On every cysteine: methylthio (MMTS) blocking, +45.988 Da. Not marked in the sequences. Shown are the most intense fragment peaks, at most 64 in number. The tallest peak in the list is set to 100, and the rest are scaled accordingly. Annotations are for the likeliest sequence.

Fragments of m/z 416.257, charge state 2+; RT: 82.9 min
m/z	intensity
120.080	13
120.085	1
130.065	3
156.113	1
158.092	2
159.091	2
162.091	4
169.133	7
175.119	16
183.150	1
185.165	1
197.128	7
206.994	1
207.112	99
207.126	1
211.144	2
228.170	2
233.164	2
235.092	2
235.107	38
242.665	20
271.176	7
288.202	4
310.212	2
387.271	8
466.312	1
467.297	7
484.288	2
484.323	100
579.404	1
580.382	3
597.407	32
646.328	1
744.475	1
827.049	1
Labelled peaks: 120.080 is immonium F; 158.092 is y1-NH3; 169.133 is PV-CO internal; 175.119 is y1; 183.150 is LP-CO internal; 197.128 is PV internal; 207.112 is a2; 211.144 is LP internal; 235.107 is b2; 242.665 is y4++; 271.176 is y2-NH3; 288.202 is y2; 310.212 is LPV internal; 387.271 is y3; 466.312 is y4-H2O; 467.297 is y4-NH3; 484.323 is y4; 580.382 is y5-NH3; 597.407 is y5; 744.475 is y6
Putative peptide: SFLPVLR
Estimated probability: 99%
Mods: none; Calculated mass: 830.5014 Da; Explained intensity: 93%; Bond coverage: 6 of 6; Observed mass: 830.499 Da; Stretches of unproven order: none

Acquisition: Material from Marchantia polymorpha was analysed. Digestion of the proteins employed trypsin. The spectra come from Orbitrap Exploris 480, and fragmentation was by HCD.